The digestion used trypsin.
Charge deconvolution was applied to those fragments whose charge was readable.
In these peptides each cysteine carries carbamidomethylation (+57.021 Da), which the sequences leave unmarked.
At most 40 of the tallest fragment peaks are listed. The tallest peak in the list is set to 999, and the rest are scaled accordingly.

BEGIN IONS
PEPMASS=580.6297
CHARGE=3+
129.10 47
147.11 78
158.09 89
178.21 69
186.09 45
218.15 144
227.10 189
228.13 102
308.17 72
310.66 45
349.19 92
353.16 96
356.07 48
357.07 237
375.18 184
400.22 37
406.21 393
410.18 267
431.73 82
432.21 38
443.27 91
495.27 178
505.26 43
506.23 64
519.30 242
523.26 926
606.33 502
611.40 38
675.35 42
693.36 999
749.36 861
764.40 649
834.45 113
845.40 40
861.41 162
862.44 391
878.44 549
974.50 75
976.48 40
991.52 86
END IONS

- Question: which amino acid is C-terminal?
  Lysine, i.e. K.

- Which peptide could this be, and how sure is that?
  TNHGLPELNASSIGMAK
ID confidence: 99%

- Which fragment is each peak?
  147.11 -> y1, 218.15 -> y2, 349.19 -> y3, 406.21 -> y4, 519.30 -> y5, 606.33 -> y6, 693.36 -> y7, 764.40 -> y8, 878.44 -> y9, 991.52 -> y10, 353.16 -> b3, 410.18 -> b4, 523.26 -> b5, 310.66 -> b6^2, 749.36 -> b7, 375.18 -> b7^2, 862.44 -> b8, 431.73 -> b8^2, 976.48 -> b9, 129.10 -> y1-18, 675.35 -> y7-18, 861.41 -> y9-17, 974.50 -> y10-17, 505.26 -> b5-18, 506.23 -> b5-17, 495.27 -> a5, 834.45 -> a8, 158.09 -> internal NA-28, 186.09 -> internal NA, 227.10 -> internal PE, 228.13 -> internal LN, 308.17 -> internal HGL

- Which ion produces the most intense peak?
  m/z: 693.36 | Ion: y7 | Description: the last 7 residues (SSIGMAK), charge 1+

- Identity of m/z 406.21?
  m/z 406.21 is identified as y4, representing the last 4 residues (GMAK), charge 1+.

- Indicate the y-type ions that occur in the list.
  y1, y2, y3, y4, y5, y6, y7, y8, y9 and y10.

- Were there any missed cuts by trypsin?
  Zero missed sites.